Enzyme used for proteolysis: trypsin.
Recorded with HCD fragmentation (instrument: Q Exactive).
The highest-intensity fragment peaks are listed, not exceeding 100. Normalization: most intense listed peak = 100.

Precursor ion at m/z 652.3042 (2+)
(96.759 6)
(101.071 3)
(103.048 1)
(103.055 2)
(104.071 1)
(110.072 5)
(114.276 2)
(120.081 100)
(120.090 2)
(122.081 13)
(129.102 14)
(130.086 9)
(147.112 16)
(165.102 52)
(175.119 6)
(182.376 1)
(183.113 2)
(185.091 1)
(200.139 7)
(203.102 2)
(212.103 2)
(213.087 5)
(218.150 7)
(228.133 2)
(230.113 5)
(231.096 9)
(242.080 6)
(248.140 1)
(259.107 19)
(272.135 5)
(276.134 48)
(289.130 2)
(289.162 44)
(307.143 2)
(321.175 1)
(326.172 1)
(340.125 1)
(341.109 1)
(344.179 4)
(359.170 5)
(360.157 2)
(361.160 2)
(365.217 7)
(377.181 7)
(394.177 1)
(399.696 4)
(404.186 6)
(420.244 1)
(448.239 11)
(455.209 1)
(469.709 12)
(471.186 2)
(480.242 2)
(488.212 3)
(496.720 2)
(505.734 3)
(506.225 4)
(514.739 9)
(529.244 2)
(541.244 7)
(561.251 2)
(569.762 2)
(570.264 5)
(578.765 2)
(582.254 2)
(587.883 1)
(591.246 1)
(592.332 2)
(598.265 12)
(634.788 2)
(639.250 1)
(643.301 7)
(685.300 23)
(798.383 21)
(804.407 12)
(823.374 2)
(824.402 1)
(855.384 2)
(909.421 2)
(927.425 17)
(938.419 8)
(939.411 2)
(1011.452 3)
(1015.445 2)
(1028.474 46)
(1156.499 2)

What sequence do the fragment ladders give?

Precursor at m/z 652.3042 and 2+, hence neutral mass 1302.594 Da.

For the y series, read from the C-terminus and start from water plus a proton (19.018):
y1 175.119: +156.101 = R
y2 289.162: +114.043 = N
y3 404.186: +115.024 = D
y4 541.244: +137.058 = H
y5 598.265: +57.021 = G
y6 685.300: +87.035 = S
y7 798.383: +113.083 = L/I
y8 927.425: +129.042 = E
y9 1028.474: +101.049 = T
Gap between the last y ion and the whole peptide (MH+): 275.13 = a mass that would fit F + Q, or K + M(+15.99)

Reading the b ions from the N-terminus, with a proton (1.007) as the start:
b2 276.134: +275.127 = a mass that would fit F + Q, or K + M(+15.99)
b3 377.181: +101.047 = T
b4 506.225: +129.044 = E
b 1015.445: +509.220 = a gap that this step does not resolve
Remaining mass between the last b ion and MH+ - H2O: 270.15 = a mass that would fit N + R

That gives {275.127}TELSGHDNR; these steps do not settle the rest. L = Leu or Ile.

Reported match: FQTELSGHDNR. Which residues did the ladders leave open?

Gap 275.127 -> FQ (275.127)
Total: 1302.595 Da calculated, 1302.594 Da from the precursor.

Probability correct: 99%
Fragment assignments:
120.08: Imm-F
276.13: b2
1028.47: y9
289.16: y2
685.30: y6
798.38: y7
259.11: b2-NH3
927.43: y8
598.27: y5
231.10: internal TE
514.74: y9++
643.30: parent-H2O++
541.24: y4
377.18: b3
404.19: y3
175.12: y1
110.07: Imm-H
359.17: b3-H2O
272.14: y2-NH3
213.09: internal TE-H2O
230.11: internal QT
506.23: b4
344.18: internal TEL
399.70: y7++
505.73: y9-H2O++
1011.45: y9-NH3
488.21: b4-H2O
101.07: Imm-Q
569.76: y10-H2O++
1015.45: b9
203.10: internal TE-CO
578.77: y10++
212.10: internal QT-H2O
360.16: b3-NH3
909.42: y8-H2O
248.14: a2
455.21: y8-H2O++
326.17: internal TEL-H2O